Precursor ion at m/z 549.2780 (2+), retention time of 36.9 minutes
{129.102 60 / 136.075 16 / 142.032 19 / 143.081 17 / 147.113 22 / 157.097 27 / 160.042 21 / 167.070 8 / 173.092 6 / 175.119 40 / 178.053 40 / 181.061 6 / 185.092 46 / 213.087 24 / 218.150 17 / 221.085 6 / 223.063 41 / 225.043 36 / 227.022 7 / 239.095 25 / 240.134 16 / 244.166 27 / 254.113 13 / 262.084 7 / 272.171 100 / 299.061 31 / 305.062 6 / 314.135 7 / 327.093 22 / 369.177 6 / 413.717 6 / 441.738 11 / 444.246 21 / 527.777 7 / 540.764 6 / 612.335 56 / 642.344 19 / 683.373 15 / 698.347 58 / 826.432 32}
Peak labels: {"147.113": "y1", "218.150": "y2", "444.246": "y4", "642.344": "y6", "826.432": "y8", "413.717": "y8++", "185.092": "b2", "369.177": "b4", "129.102": "y1-H2O", "254.113": "b3-H2O", "157.097": "a2", "540.764": "precursor-NH3++"}
Proposed sequence: SPSPSPTPEAK
Certainty: high
Modifications: none
Calculated monoisotopic mass: 1096.5401 Da
Share of listed intensity explained: 29%
Bond coverage: 7 of 10
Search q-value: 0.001
Protein's organism: Homo sapiens
Order taken from the database: S1-P2, P6-T7, P8-E9

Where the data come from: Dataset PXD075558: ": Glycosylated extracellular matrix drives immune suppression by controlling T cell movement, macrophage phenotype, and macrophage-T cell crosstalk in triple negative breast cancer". In terms of species, the sample is from Homo sapiens. Proteins were proteolysed with trypsin. Note that the instrument was Q Exactive.